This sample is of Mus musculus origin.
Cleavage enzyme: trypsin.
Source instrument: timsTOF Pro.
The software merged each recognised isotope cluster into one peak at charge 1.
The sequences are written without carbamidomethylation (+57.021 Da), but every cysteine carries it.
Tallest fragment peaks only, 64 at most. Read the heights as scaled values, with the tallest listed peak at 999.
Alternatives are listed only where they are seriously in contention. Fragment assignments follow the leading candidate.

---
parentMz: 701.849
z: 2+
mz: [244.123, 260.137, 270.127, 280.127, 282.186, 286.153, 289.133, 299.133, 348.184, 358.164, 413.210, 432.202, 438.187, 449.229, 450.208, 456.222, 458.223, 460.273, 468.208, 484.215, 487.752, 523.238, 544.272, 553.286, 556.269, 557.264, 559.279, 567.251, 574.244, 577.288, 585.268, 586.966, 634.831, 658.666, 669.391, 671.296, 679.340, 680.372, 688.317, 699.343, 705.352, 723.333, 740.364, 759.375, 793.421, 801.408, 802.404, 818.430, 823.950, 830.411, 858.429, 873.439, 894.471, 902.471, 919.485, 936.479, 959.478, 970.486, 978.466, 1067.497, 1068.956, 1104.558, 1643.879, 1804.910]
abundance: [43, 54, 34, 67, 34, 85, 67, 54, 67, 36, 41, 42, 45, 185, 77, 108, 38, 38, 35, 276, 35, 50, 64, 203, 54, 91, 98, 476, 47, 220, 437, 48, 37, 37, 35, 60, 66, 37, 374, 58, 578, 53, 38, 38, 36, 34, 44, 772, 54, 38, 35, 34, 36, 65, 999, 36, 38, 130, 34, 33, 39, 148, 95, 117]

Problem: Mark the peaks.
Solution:
y3: 348.184
y4: 449.229
y5: 577.288
y6: 705.352
y7: 818.430
y8: 919.485
y9++: 553.286
b4: 484.215
b5: 585.268
y2-NH3: 244.123
y4-NH3: 432.202
y5-H2O: 559.279
y6-NH3: 688.317
y7-NH3: 801.408
y8-NH3: 902.471
y9-H2O++: 544.272
b3-H2O: 280.127
b5-H2O: 567.251
a4: 456.222
a5: 557.264
VW internal: 286.153

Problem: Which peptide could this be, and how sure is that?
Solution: (-17.03)-QSVWTLQQTSNK
Confidence: 0.99

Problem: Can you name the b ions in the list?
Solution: b4 and b5.

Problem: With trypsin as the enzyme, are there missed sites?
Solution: Zero missed sites.